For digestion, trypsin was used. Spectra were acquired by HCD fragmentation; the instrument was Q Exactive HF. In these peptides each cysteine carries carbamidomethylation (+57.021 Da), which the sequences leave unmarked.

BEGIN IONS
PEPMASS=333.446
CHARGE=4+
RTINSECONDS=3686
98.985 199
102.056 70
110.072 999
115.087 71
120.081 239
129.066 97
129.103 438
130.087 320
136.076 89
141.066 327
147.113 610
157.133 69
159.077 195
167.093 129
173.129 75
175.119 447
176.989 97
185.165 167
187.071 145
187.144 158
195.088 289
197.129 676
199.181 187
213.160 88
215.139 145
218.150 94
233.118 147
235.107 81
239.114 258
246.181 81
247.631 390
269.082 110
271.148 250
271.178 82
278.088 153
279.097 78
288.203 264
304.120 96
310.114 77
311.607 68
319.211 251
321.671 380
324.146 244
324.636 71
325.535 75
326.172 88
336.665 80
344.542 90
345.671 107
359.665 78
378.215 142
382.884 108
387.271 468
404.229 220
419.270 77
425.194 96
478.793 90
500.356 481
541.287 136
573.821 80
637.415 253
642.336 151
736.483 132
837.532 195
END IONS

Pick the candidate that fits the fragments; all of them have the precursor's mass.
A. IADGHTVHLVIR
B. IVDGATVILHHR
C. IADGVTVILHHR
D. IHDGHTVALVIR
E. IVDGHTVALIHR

A, which is IADGHTVHLVIR.

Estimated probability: 0.99
Fragment annotation:
175.119 y1
288.203 y2
387.271 y3
500.356 y4
637.415 y5
319.211 y5 2+
736.483 y6
837.532 y7
419.270 y7 2+
325.535 y8 3+
344.542 y9 3+
573.821 y10 2+
382.884 y10 3+
271.178 y2-NH3
478.793 y8-H2O 2+
157.133 a2
310.114 int. DGH
110.072 imm(H)